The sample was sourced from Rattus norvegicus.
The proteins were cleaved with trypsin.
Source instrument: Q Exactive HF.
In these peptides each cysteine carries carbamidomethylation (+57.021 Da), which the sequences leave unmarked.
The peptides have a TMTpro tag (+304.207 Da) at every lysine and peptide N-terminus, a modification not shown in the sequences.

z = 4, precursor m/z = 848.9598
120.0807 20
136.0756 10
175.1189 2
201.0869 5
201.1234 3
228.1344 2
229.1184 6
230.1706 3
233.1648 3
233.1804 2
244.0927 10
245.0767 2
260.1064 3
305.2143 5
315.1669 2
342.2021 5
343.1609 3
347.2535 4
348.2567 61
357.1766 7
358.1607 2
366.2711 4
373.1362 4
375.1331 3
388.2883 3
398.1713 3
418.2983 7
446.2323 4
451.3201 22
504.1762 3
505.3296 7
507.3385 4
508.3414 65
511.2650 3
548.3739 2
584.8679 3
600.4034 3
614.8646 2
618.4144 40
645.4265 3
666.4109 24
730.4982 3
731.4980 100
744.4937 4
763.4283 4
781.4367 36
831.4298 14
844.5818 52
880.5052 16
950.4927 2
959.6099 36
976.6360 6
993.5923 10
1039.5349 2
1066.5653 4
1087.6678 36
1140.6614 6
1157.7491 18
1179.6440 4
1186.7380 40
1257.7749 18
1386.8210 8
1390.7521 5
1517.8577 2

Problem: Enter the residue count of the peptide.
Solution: The peptide has 25 residues.

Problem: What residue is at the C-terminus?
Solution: Lysine, symbol K.

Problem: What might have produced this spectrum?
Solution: LSILLDQVAEMQDELSYFLVDSAGK
Chance of being right: 0.99
Also possible: none close

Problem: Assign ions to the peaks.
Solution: 451.32 y1 +K, 508.34 y2 +G, 666.41 y4 +SA, 781.44 y5 +D, 880.51 y6 +V, 993.59 y7 +L, 1140.66 y8 +F, 1390.75 y10 +SY, 418.30 b1 +L, 505.33 b2 +S, 618.41 b3 +I, 731.50 b4 +L, 844.58 b5 +L, 959.61 b6 +D, 1087.67 b7 +Q, 1186.74 b8 +V, 1257.77 b9 +A, 1386.82 b10 +E, 1517.86 b11 +M, 763.43 y5-H2O, 600.40 b3-H2O, 201.09 AE internal, 201.12 SI internal, 228.13 QV internal, 229.12 LD internal, 244.09 DQ internal, 245.08 DE internal, 260.11 MQ internal, 342.20 LLD internal, 343.16 DQV internal, 357.18 LDQ internal, 358.16 DEL internal, 373.14 QDE internal, 375.13 MQD internal, 398.17 SYF internal, 504.18 EMQD internal, 120.08 F immonium, 136.08 Y immonium, 305.21 whole tag

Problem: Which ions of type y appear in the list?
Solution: y1, y2, y4, y5, y6, y7, y8 and y10.

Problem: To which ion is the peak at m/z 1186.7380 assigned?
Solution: m/z 1186.7380: b8, the first 8 residues (LSILLDQV), charge 1+.

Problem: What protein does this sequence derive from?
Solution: Phosphatidylinositol-3-phosphatase SAC1 (Sacm1l, Q9ES21), residues 352 to 376.